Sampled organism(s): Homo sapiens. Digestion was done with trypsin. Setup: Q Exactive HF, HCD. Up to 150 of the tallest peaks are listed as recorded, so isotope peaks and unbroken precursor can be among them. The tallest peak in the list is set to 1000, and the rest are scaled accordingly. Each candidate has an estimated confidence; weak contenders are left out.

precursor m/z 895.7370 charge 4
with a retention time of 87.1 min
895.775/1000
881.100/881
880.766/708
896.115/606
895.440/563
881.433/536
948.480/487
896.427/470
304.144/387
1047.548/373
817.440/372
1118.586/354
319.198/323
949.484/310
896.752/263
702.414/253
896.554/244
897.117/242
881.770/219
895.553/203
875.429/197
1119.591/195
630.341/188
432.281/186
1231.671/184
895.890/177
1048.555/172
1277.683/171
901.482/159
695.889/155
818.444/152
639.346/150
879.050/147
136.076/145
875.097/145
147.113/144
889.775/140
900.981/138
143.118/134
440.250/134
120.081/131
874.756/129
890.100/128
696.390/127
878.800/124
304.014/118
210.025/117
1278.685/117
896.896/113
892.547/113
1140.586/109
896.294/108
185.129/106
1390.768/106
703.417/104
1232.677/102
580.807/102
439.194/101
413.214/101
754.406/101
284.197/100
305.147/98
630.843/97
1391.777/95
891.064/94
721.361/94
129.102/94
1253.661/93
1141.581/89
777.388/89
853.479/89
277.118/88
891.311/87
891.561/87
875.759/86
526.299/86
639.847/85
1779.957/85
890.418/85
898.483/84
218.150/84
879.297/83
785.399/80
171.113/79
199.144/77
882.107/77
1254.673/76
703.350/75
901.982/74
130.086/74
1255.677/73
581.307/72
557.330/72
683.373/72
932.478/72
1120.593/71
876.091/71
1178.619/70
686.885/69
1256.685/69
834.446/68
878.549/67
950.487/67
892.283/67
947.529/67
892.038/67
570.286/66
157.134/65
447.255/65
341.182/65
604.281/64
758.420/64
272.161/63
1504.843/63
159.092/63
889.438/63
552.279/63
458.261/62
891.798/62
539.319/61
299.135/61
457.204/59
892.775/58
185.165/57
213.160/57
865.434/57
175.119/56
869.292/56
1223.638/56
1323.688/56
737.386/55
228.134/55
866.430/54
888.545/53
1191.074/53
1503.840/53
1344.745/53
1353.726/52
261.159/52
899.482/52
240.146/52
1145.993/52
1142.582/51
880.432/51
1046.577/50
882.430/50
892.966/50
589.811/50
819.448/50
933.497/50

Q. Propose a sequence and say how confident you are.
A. GITSVVPSHQATVLLFEPSNGTLLAVMDGNVITAK
Conf.: very high, 99%

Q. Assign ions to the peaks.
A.
120.081,imm F
129.102,y1-H2O
130.086,y1-NH3
143.118,a2
147.113,y1
157.134,LA-CO internal
171.113,b2
185.129,LA internal
185.165,VL-CO internal
199.144,VV internal
213.160,VL internal
218.150,y2
261.159,LF internal
272.161,b3
277.118,FE internal
284.197,LAV internal
299.135,PSN internal
319.198,y3
341.182,b4-H2O
432.281,y4
440.250,b5-H2O
457.204,PSNGT internal
458.261,b5
539.319,b6-H2O
557.330,b6
570.286,PSNGTL internal
580.807,b12-H2O++
581.307,b12-H2O++ isotope
589.811,b12++
630.341,b13-H2O++
630.843,b13-H2O++ isotope
639.346,b13++
639.847,b13++ isotope
686.885,b14-H2O++
695.889,b14++
696.390,b14++ isotope
702.414,y7
703.417,y7 isotope
817.440,y8
818.444,y8 isotope
819.448,y8 2nd isotope
900.981,y18++
901.482,y18++ isotope
901.982,y18++ 2nd isotope
948.480,y9
949.484,y9 isotope
950.487,y9 2nd isotope
1047.548,y10
1048.555,y10 isotope
1118.586,y11
1119.591,y11 isotope
1120.593,y11 2nd isotope
1178.619,b12
1231.671,y12
1232.677,y12 isotope
1277.683,b13
1278.685,b13 isotope
1344.745,y13
1390.768,b14
1391.777,b14 isotope
1503.840,b15
1504.843,b15 isotope
1779.957,b17

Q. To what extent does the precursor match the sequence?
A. The calculated m/z equals 895.7327; accordingly, the error equals +4.8 ppm.